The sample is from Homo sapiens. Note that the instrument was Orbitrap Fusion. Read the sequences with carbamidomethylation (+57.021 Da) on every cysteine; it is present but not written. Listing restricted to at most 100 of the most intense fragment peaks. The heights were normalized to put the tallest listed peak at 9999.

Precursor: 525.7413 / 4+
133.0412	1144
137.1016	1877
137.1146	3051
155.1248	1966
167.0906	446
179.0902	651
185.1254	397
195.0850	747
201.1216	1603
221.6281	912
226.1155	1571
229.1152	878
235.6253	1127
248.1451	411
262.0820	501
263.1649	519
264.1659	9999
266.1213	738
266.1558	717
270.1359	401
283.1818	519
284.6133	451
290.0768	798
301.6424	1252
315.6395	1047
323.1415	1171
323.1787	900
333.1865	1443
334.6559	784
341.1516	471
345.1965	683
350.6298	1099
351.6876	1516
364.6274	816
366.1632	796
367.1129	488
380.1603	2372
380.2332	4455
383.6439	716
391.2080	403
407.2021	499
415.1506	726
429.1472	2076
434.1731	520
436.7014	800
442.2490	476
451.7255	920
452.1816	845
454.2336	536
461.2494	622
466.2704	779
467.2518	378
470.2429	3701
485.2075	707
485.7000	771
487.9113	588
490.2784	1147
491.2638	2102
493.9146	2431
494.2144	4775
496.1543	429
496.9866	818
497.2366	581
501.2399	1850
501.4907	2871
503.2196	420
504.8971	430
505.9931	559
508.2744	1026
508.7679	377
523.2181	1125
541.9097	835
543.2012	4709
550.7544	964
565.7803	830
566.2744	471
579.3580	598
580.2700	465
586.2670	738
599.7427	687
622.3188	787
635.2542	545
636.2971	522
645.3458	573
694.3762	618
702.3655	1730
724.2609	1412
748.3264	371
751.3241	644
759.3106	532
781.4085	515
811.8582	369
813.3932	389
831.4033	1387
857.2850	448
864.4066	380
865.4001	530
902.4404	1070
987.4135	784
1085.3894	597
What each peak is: b2 264.1659 | b8-H3PO4++ 494.2144 | b8++ 543.2012 | y3 380.2332 | b4-H3PO4 470.2429 | y1-H2O 137.1146 | precursor-H3PO4++++ isotope 501.4907 | b6-H3PO4++ 380.1603 | y4-NH3 491.2638 | b6++ 429.1472 | y1 155.1248 | precursor-H3PO4++++ 501.2399 | y6 702.3655 | int(LD-CO) 201.1216 | int(QP) 226.1155 | y6++ 351.6876 | b3-H3PO4 333.1865 | y7 831.4033 | int(GHQ) 323.1415 | y4-H2O 490.2784 | imm(C(cam)) 133.0412 | b4-H3PO4++ 235.6253 | y8 902.4404 | b5-H3PO4++ 315.6395 | b9-H3PO4++ 550.7544 | y8++ 451.7255 | y5++ 323.1787 | int(LD) 229.1152 | int(EGHQ) 452.1816 | y10++ 565.7803 | b5++ 364.6274 | b7-H3PO4++ 436.7014 | int(CE) 290.0768 | y11++ 622.3188 | b8-H3PO4 987.4135 | int(GH) 195.0850 | int(HQ) 266.1213 | b10-H3PO4++ 586.2670 | y2-NH3 266.1558 | b9++ 599.7427 | b8 1085.3894 | y5 645.3458 | b6-H3PO4 759.3106 | y2 283.1818 | int(CE-CO) 262.0820 | y7-H2O++ 407.2021 | y10++ isotope 566.2744 | b4++ 284.6133 | b6 857.2850 | int(GH-CO) 167.0906 | int(LA) 185.1254 | y7-H2O 813.3932 | b14-H3PO4++ 811.8582
Potential peptides: {"R(+10.01)PS(+79.97)HCELDLAEGHQPQK(+8.01)": "secure, 99%"}
Mods: a heavy SILAC label on R1, phosphorylation on S3 and a heavy SILAC label on K17 | Calculated mass: 2098.9375 Da | Matched intensity: 70% | Bond coverage: 13 of 16 | Source protein: Protein lyl-1 (LYL1, P12980) | Residues: 132-148 | Protein's organism: Homo sapiens | Observed mass: 2098.936 Da | Residues whose order the peaks leave open: R1-P2, S3-H4, H13-Q14